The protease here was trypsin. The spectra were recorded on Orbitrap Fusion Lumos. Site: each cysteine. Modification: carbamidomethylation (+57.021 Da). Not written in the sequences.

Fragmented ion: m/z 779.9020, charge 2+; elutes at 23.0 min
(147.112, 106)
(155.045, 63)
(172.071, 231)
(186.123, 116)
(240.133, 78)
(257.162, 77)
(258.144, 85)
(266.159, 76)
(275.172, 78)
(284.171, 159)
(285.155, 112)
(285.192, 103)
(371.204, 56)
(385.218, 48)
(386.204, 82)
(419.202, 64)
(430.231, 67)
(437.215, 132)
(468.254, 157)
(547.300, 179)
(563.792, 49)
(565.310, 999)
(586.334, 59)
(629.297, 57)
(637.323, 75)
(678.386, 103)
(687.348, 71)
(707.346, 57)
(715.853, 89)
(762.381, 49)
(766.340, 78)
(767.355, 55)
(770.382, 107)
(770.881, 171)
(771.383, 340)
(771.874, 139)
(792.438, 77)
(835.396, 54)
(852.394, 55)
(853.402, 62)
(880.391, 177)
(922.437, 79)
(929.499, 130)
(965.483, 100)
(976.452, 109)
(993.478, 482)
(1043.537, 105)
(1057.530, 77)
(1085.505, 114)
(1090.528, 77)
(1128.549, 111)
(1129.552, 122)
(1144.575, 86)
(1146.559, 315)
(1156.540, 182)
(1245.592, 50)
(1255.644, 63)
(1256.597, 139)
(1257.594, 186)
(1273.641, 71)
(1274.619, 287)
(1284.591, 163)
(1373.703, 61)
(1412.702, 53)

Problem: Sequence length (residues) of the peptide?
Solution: The peptide has 14 residues.

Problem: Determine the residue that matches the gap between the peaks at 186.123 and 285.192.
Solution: The match is valine (V): gap 99.069, residue mass 99.068.

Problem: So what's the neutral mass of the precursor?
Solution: M = (m/z − 1.00728) × 2 = 1557.789 Da.

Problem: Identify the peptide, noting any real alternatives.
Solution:
- GKVQGCETLRPGEK [99%]

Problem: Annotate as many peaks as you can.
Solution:
  147.112 y(1)
  186.123 b(2)
  258.144 y(2)-H2O
  285.192 b(3)
  430.231 y(4)
  586.334 y(5)
  629.297 y(11)-NH3++
  687.348 y(12)++
  771.383 p-NH3++
  929.499 y(8)
  1128.549 y(10)-H2O
  1129.552 y(10)-NH3
  1146.559 y(10)
  1256.597 y(11)-H2O
  1257.594 y(11)-NH3
  1274.619 y(11)
  1373.703 y(12)
  1412.702 b(13)
Looks chimeric with: GNIETNHNLPPSHK (2+, m/z 779.39): b(2) 172.071, y(2) 284.171, b(3) 285.155, y(3) 371.204, y(4) 468.254, y(5) 565.310, y(7) 792.438, b(8) 880.391, b(9) 993.478, y(9) 1043.537, b(10) 1090.528